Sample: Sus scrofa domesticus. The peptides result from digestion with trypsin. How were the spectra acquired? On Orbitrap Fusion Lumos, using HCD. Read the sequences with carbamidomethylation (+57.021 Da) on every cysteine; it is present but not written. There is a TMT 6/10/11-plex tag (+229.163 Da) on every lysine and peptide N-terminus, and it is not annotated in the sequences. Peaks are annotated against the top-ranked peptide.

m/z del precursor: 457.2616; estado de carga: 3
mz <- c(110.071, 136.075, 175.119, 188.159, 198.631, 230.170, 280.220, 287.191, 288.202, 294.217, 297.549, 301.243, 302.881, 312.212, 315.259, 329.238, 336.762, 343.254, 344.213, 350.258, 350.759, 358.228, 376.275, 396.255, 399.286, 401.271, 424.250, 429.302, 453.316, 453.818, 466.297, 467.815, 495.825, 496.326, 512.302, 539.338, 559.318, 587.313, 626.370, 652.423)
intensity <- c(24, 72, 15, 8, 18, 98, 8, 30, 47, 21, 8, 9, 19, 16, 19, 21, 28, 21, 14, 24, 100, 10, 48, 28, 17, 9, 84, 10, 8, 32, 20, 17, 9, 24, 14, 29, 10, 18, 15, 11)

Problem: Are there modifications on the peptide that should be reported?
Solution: No reportable modification.

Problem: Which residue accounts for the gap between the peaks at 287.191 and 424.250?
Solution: Peak-to-peak difference 137.059; matches histidine (H), residue mass 137.059.

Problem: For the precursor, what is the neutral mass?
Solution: 1368.763 Da, the result of (m/z minus 1.00728) times 3.

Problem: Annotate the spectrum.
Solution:
376.275,y1
539.338,y2
652.423,y3
287.191,b1
424.250,b2
587.313,b3
396.255,a2
559.318,a3
110.071,imm H
136.075,imm Y
230.170,tag ion

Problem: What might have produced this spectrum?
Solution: GHYMLYK
How sure: 0.99
Alternatives: none

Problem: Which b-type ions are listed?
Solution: b1, b2 and b3.

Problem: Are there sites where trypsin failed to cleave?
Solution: Zero missed sites.

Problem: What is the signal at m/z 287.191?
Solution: Identity of m/z 287.191: b1 - the first residue (G), charge 1+.

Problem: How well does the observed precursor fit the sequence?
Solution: From the calculated m/z, 457.2616, an error of 0.0 ppm follows.